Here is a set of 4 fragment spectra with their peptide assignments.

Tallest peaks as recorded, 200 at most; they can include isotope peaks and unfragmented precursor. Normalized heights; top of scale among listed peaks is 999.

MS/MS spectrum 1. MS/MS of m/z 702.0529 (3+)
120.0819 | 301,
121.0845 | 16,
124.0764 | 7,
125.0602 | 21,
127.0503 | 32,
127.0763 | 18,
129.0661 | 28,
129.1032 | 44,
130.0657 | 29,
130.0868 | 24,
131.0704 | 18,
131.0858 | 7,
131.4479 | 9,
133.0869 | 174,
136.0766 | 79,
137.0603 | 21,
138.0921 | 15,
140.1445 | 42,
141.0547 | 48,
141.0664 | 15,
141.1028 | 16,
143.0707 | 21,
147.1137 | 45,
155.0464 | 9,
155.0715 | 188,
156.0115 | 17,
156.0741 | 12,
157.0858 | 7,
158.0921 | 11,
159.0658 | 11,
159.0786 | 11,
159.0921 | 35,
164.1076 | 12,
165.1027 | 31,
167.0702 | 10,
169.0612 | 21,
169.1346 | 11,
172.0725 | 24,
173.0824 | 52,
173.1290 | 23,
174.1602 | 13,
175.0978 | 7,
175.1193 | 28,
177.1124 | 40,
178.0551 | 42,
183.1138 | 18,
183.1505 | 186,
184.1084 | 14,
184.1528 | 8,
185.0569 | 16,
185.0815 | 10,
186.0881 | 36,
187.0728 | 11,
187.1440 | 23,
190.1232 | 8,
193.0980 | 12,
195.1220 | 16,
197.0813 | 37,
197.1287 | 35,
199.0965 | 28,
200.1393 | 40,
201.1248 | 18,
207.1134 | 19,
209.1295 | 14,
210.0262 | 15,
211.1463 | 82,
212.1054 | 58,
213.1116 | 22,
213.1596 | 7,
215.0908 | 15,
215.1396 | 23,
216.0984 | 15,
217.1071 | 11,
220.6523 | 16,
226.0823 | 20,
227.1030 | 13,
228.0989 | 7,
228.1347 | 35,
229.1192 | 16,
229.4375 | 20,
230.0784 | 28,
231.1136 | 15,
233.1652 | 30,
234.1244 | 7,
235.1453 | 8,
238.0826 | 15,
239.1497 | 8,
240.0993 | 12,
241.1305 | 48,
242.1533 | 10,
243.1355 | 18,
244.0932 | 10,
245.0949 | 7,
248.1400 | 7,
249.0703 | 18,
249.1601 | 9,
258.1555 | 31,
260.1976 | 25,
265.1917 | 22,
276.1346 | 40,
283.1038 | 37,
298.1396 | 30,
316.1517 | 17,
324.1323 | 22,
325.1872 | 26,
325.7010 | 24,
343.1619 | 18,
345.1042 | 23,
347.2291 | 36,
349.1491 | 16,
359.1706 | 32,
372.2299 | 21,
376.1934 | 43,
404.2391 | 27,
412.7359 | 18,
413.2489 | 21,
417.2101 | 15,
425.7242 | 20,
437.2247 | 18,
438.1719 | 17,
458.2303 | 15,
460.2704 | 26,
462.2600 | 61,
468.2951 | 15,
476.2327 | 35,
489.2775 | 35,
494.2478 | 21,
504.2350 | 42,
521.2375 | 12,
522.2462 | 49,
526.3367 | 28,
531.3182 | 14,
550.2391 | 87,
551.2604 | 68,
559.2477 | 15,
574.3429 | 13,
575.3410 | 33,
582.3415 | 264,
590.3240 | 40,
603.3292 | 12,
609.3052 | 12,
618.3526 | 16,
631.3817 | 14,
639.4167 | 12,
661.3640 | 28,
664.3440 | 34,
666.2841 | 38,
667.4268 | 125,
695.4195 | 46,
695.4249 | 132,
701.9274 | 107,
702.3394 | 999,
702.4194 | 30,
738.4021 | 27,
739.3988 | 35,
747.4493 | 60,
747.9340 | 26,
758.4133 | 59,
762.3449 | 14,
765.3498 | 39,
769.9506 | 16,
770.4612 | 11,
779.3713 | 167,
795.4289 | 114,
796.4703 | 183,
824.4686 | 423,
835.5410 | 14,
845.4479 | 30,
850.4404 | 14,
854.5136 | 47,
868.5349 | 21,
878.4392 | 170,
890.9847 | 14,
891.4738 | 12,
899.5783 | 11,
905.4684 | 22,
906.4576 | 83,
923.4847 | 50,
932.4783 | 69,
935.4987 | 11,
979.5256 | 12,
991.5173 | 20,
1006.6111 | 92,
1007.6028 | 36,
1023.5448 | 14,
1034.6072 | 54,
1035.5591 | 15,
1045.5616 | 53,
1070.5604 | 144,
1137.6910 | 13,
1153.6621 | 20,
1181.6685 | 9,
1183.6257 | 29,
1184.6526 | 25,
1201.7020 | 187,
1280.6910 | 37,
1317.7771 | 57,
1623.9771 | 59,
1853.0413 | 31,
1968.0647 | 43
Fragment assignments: immonium F (120.0819) | immonium F isotope (121.0845) | y1-H2O (129.1032) | y1-NH3 (130.0868) | immonium Y (136.0766) | y1 (147.1137) | b2-NH3 (241.1305) | b2 (258.1555) | y2 (260.1976) | int IDS-H2O (298.1396) | int IDS (316.1517) | int PIN (325.1872) | y3 (347.2291) | int QGY (349.1491) | b7 2+ (412.7359) | y4 (462.2600) | b4 (468.2951) | y5 (575.3410) | b5 (582.3415) | a6 (667.4268) | b6 (695.4195) | y6 (738.4021) | y7 (795.4289) | a7 (796.4703) | b7 (824.4686) | y8-H2O (905.4684) | y8-NH3 (906.4576) | y8 (923.4847) | b17 2+ (979.5256) | a9 (1006.6111) | b9 (1034.6072) | y9 (1070.5604) | b10 (1181.6685) | y10 (1183.6257) | y11 (1280.6910)
Shortlist:
  TRPINLEPIFQGYIDSLK [very strong]

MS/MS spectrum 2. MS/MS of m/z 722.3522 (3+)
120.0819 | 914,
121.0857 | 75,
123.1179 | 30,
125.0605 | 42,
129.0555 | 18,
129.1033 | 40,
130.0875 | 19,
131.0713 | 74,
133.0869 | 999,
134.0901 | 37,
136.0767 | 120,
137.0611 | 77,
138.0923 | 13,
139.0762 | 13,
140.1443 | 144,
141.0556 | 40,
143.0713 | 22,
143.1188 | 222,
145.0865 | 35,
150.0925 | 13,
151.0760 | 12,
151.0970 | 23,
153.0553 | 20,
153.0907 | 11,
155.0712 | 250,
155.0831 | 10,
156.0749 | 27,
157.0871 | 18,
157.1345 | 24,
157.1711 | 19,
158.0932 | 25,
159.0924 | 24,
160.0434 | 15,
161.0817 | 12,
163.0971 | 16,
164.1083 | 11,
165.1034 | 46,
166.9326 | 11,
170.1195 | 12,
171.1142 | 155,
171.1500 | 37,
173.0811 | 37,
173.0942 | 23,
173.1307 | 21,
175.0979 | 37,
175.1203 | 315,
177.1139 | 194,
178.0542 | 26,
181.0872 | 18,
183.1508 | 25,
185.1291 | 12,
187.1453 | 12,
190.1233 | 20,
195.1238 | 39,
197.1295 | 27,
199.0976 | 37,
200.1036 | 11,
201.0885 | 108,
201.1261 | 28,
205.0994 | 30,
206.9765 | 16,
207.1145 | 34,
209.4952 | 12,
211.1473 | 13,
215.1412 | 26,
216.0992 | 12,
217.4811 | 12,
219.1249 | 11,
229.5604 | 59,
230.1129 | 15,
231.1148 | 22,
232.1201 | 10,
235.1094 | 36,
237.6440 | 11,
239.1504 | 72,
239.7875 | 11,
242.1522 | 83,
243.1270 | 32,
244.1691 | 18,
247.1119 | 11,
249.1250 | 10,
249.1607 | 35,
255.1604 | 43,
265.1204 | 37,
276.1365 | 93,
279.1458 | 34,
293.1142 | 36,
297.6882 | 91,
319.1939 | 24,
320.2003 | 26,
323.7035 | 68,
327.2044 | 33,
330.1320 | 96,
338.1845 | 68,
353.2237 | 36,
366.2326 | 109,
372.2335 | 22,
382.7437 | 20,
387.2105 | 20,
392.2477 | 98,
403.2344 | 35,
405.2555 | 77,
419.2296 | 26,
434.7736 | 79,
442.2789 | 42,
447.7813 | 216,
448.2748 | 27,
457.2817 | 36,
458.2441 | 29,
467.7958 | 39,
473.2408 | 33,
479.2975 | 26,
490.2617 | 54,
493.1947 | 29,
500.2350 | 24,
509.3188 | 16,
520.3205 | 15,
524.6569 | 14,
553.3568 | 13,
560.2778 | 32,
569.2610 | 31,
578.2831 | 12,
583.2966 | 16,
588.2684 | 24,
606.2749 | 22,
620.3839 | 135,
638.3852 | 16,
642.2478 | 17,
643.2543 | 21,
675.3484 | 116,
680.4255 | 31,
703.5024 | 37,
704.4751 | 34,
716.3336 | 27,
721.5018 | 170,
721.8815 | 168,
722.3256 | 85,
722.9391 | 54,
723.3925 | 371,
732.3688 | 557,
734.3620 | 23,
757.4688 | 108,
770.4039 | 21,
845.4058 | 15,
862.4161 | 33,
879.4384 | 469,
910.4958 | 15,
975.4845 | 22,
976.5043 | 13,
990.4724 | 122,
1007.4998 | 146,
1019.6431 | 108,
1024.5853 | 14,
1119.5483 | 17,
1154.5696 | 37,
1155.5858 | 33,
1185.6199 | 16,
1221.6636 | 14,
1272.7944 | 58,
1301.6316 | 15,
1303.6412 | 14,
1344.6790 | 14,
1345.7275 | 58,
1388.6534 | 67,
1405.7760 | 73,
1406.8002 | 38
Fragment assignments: immonium F (120.0819) | immonium F isotope (121.0857) | immonium Y (136.0767) | a2 (143.1188) | y1-NH3 (158.0932) | b2 (171.1142) | int AE-CO (173.0942) | int LS-CO (173.1307) | y1 (175.1203) | int AE (201.0885) | int LS (201.1261) | int FG (205.0994) | int SF-CO (207.1145) | int QS (216.0992) | int SF (235.1094) | b3 (242.1522) | int EY-CO (265.1204) | int FQ (276.1365) | int EY (293.1142) | int AEE (330.1320) | y3 (403.2344) | y4-NH3 (473.2408) | y4 (490.2617) | int AEEY (493.1947) | b5 (500.2350) | y6 (675.3484) | y7 (732.3688) | b8-H2O (845.4058) | y8-NH3 (862.4161) | y8 (879.4384) | y9-NH3 (990.4724) | y9 (1007.4998) | y10 (1154.5696) | y11 (1301.6316)
Shortlist:
  AVAEEYLSFFQFGGQSLDR via the M+1 peak [very strong]

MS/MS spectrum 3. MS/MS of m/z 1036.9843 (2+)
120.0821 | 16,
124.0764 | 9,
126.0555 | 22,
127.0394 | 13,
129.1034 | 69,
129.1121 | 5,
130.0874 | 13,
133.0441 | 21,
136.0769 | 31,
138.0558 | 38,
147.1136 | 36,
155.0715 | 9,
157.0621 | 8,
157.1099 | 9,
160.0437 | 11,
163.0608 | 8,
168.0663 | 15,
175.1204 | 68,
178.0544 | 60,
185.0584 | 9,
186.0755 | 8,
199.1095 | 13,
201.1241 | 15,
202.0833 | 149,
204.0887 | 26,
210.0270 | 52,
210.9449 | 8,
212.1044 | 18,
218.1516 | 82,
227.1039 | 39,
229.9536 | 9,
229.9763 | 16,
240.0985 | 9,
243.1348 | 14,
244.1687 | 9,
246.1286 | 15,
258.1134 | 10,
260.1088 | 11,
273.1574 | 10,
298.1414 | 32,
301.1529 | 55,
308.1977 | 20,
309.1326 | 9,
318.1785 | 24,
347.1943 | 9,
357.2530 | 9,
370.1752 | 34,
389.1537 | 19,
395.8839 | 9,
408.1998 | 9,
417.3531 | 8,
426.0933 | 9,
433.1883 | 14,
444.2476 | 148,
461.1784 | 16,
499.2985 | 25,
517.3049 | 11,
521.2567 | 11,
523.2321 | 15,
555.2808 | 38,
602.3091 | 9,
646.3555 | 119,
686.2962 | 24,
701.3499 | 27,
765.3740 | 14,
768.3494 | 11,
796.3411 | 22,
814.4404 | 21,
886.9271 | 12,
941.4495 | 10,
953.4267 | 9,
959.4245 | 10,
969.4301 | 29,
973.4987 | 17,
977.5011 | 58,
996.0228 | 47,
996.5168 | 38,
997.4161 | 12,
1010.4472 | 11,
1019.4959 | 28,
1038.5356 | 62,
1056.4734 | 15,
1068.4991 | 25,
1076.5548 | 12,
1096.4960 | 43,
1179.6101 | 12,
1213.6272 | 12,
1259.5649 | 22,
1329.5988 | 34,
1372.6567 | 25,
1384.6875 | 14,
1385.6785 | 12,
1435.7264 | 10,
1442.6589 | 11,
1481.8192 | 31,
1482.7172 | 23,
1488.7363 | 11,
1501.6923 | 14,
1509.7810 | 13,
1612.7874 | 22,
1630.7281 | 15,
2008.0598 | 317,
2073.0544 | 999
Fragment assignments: y1-H2O (129.1034) | y1-NH3 (130.0874) | immonium C(cam) (133.0441) | immonium Y (136.0769) | y1 (147.1136) | b2-NH3 (185.0584) | y2-NH3 (201.1241) | b2 (202.0833) | y2 (218.1516) | a3 (273.1574) | int PEA (298.1414) | b3 (301.1529) | int GNH (309.1326) | y3 (347.1943) | int C[Carbamidomethyl]IN[Deamidated] (389.1537) | int GNHV (408.1998) | a4 (433.1883) | y4 (444.2476) | b4 (461.1784) | y5-NH3 (555.2808) | y6 (701.3499) | y7 (814.4404) | y15 2+ (886.9271) | a9 (969.4301) | y8 (977.5011) | b9 (997.4161) | a10 (1068.4991) | y9 (1076.5548) | b10 (1096.4960) | y10 (1213.6272) | b11 (1259.5649) | b12 (1372.6567) | y12 (1384.6875) | y13-NH3 (1482.7172) | b13 (1501.6923) | y14 (1612.7874)
Shortlist:
  SNVC[Carbamidomethyl]IN[Deamidated]GNHVYLEQPEAK [strong]

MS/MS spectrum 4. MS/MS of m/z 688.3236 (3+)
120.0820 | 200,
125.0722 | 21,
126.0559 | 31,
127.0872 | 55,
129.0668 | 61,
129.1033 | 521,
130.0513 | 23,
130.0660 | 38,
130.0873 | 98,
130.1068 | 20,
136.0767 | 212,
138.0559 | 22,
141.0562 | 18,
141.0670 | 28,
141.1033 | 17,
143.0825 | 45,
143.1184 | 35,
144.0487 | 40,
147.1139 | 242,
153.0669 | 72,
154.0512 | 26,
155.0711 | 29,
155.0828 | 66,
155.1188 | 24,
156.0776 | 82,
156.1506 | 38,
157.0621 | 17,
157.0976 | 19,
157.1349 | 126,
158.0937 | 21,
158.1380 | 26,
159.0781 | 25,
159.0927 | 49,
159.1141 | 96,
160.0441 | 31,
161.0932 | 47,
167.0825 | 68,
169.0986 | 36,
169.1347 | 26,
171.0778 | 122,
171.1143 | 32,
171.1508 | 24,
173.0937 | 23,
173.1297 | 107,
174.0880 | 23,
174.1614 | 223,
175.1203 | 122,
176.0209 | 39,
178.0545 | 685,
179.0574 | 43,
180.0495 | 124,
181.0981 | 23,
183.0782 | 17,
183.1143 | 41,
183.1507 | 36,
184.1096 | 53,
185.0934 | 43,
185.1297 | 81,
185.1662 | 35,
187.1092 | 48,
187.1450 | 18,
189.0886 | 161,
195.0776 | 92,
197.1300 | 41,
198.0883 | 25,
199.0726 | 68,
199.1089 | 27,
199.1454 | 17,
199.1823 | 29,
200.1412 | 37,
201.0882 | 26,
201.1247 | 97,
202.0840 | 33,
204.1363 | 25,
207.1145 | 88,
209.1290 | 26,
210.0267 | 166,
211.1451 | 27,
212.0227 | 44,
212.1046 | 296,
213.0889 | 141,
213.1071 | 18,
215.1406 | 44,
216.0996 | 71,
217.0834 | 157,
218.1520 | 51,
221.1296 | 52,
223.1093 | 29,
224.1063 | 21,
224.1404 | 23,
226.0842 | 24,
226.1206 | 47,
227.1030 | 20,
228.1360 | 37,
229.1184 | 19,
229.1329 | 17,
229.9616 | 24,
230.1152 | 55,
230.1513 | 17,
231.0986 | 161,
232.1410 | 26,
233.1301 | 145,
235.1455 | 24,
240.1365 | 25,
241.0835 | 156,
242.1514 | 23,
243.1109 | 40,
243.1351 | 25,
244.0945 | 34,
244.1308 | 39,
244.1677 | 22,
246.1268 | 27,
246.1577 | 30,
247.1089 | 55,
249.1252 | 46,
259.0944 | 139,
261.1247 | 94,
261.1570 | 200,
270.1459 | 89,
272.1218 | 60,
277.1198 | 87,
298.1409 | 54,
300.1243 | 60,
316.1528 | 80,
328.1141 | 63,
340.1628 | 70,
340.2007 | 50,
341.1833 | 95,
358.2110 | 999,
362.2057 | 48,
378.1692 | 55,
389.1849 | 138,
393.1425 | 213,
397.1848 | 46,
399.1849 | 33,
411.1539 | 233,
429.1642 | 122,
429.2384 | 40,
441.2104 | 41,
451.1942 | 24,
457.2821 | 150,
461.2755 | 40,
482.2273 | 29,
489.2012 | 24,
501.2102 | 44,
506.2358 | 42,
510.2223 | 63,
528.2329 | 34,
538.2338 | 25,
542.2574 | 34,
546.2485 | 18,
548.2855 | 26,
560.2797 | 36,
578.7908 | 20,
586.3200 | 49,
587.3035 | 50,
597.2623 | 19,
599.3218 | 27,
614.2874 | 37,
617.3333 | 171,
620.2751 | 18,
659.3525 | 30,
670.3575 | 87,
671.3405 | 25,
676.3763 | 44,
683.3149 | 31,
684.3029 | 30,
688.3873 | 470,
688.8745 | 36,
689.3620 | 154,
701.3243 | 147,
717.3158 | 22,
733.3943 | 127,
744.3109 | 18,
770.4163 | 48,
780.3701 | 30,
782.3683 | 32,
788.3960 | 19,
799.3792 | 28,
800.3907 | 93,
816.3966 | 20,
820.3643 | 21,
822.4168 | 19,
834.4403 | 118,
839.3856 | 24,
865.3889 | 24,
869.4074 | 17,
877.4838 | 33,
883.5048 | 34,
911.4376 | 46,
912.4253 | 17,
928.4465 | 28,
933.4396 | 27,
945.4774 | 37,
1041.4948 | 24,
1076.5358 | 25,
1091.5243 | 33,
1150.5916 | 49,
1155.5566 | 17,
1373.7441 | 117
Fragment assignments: immonium F (120.0820) | y1-H2O (129.1033) | y1-NH3 (130.0873) | y1 (147.1139) | int AGP (226.1206) | a2 (231.0986) | b2-H2O (241.0835) | y2-NH3 (244.1308) | b2 (259.0944) | y2 (261.1570) | int VSE-H2O (298.1409) | int VSE (316.1528) | b3-H2O (328.1141) | int PNQ (340.1628) | y3-H2O (340.2007) | y3-NH3 (341.1833) | y3 (358.2110) | int TFE (378.1692) | int GPNQ (397.1848) | b4-H2O (429.1642) | int PNQT (441.2104) | y4 (457.2821) | b5-H2O (528.2329) | b5 (546.2485) | y10-NH3 2+ (578.7908) | y5 (586.3200) | y10 2+ (587.3035) | y6 (733.3943) | b7-H2O (744.3109) | y15-NH3 2+ (800.3907) | y7 (834.4403) | y8-NH3 (945.4774) | y9 (1076.5358)
Shortlist:
  EESTVSEAGPNQTFEVPNK [very strong]

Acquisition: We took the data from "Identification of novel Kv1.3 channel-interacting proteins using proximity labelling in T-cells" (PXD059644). Organism: Homo sapiens. The digestion used trypsin. Spectra from Q Exactive. Peaks come from MaxQuant's processed lists, in which most multiply charged fragments are given as 1+.